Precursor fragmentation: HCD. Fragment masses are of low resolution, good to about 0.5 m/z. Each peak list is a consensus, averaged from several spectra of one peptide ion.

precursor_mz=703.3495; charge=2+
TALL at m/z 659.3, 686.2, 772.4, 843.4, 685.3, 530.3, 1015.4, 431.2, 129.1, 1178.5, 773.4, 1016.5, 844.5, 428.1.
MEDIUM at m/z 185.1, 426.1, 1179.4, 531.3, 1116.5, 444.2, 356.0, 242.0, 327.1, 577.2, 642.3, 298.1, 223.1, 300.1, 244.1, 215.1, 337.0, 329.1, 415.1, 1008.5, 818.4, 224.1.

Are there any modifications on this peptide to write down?
Negative.

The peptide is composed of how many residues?
Peptide length = 15 residues.

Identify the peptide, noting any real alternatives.
1) DSSTATALEVAAGGR (prob. 99%)

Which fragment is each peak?
b2-H2O	185.1
y2-NH3	215.1
y5	431.2
b5-H2O	444.2
y6	530.3
y6 13C	531.3
y7-NH3	642.3
y7	659.3
y8	772.4
y8 13C	773.4
y9	843.4
y9 13C	844.5
y11	1015.4
y11 13C	1016.5
y12	1116.5

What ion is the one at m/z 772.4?
The peak at m/z 772.4 comes from y8, that is, the last 8 residues (LEVAAGGR), charge 1+.

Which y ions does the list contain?
y5, y6, y7, y8, y9, y11 and y12.